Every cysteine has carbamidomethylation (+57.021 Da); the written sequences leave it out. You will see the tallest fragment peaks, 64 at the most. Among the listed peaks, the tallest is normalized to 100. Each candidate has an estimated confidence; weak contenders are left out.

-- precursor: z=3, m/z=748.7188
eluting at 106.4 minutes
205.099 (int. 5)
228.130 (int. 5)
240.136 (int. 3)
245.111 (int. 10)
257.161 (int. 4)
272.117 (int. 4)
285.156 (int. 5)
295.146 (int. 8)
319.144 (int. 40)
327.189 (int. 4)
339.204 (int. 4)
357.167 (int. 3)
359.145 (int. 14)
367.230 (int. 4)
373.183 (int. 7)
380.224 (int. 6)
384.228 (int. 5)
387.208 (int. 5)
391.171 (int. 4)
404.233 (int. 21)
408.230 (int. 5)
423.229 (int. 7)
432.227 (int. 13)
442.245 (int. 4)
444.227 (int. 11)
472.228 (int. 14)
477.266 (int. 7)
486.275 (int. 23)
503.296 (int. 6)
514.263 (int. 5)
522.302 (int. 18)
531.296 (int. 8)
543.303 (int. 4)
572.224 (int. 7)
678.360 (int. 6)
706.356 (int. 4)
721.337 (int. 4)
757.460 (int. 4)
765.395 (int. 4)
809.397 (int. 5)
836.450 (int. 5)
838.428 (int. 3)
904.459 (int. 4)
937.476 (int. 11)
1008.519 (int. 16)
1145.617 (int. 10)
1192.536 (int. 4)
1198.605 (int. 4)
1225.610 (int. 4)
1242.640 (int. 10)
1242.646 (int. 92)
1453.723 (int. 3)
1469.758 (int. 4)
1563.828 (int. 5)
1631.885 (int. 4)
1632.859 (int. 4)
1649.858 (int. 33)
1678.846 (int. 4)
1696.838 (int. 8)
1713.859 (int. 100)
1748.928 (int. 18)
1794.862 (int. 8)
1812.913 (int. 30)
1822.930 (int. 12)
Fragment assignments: 522.30 (y4), 765.40 (y6), 937.48 (y8), 1008.52 (y9), 1242.64 (y11), 678.36 (y12++), 1469.76 (y13), 1713.86 (y15), 1812.91 (y16), 205.10 (b2), 319.14 (b3), 432.23 (b4), 531.30 (b5), 1225.61 (y11-NH3), 1649.86 (y15-CH4SO), 1696.84 (y15-NH3), 1748.93 (y16-CH4SO), 514.26 (b5-NH3), 404.23 (a4), 285.16 (int. GNI), 384.23 (int. GNIV), 472.23 (int. PM(ox)NL)
Sequence: FGNIVPM(ox)NLPHATAQDVTFR
Confidence in the match: confident
Elemental formula: C100H154N28O29S | Theoretical neutral mass: 2243.1157 Da | Precursor error: +8.4 ppm | Explained intensity: 53% | Cleavages seen: 11 of 19 | Stretches of unproven order: F1-G2, P6-M7, P10-H11, T13-A14, Q15-D16, V17-R20

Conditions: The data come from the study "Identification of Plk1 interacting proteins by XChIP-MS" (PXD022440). Biological source: Xenopus laevis. Recorded for this sample: material: chromatin immunoprecipitate from sperm nuclei replicated in egg extract; extract: formaldehyde cross-linked chromatin immunoprecipitation, in-gel tryptic digest. The peptides come from proteins digested with trypsin. Run on TripleTOF 4600.